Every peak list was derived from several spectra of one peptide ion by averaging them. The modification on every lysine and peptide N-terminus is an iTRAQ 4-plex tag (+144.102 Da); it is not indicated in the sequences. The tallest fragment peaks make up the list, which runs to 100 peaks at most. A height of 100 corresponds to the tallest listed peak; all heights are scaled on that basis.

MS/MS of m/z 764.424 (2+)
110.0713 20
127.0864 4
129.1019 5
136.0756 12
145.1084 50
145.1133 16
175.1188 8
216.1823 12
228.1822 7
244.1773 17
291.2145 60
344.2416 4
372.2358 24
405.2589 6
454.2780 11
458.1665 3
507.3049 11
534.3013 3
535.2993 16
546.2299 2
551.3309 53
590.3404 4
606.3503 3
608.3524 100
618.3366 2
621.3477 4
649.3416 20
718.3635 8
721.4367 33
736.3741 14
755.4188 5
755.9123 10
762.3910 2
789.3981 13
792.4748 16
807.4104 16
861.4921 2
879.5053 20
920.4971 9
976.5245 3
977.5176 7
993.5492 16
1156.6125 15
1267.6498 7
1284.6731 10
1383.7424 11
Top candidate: VQYNSALGPYK
P(correct): 0.99
Not ruled out: n/a
Mods: only the fixed ones
Calculated monoisotopic mass: 1526.8337 Da
Backbone bonds with an ion: 10 of 10
Residues whose order the peaks leave open: none
Fragment ions: 291.2145 is y_1, 454.2780 is y_2, 551.3309 is y_3, 608.3524 is y_4, 721.4367 is y_5, 792.4748 is y_6, 879.5053 is y_7, 993.5492 is y_8, 1156.6125 is y_9, 1284.6731 is y_10, 244.1773 is b_1, 372.2358 is b_2, 535.2993 is b_3, 649.3416 is b_4, 736.3741 is b_5, 807.4104 is b_6, 920.4971 is b_7, 977.5176 is b_8, 534.3013 is y_3-17, 590.3404 is y_4-18, 861.4921 is y_7-18, 976.5245 is y_8-17, 1267.6498 is y_10-17, 718.3635 is b_5-18, 789.3981 is b_6-18, 216.1823 is a_1, 344.2416 is a_2, 507.3049 is a_3, 621.3477 is a_4, 755.4188 is parent-18^2, 755.9123 is parent-17^2, 136.0756 is Y immonium, 145.1084 is tag ion

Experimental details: The material is from Plasmodium falciparum. The experiment used HCD for fragmentation.